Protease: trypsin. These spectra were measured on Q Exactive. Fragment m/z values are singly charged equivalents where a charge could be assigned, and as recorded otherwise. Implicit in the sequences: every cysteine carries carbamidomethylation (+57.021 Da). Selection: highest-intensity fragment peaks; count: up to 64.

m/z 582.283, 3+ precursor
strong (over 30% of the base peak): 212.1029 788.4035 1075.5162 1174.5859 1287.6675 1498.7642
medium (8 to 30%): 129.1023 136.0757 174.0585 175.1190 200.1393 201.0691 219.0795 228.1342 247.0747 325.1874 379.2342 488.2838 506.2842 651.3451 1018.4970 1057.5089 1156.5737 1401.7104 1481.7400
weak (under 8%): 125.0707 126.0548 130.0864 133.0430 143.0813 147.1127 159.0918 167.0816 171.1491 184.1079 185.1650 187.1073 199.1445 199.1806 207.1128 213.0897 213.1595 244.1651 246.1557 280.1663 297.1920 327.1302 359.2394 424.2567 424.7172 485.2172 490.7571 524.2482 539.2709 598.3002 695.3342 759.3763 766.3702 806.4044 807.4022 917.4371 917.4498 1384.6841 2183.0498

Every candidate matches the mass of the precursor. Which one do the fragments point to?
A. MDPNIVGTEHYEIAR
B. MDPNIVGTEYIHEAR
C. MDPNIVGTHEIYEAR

Answer: A (MDPNIVGTEHYEIAR). Matching b and y ions: 15 for A, 12 for B and 12 for C.

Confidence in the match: very high, 99%
Peak labels:
136.0757 → immonium Y
175.1190 → y1
184.1079 → int. PN-CO
185.1650 → int. IV-CO
200.1393 → int. NI-CO
212.1029 → int. PN
213.1595 → int. IV
219.0795 → a2
228.1342 → int. NI
246.1557 → y2
247.0747 → b2
325.1874 → int. PNI
327.1302 → int. DPN
359.2394 → y3
424.2567 → int. PNIV
488.2838 → y4
651.3451 → y5
788.4035 → y6
807.4022 → y14++
917.4498 → y7
1018.4970 → y8
1057.5089 → y9-H2O
1075.5162 → y9
1156.5737 → y10-H2O
1174.5859 → y10
1287.6675 → y11
1384.6841 → y12-NH3
1401.7104 → y12
1481.7400 → y13-NH3
1498.7642 → y13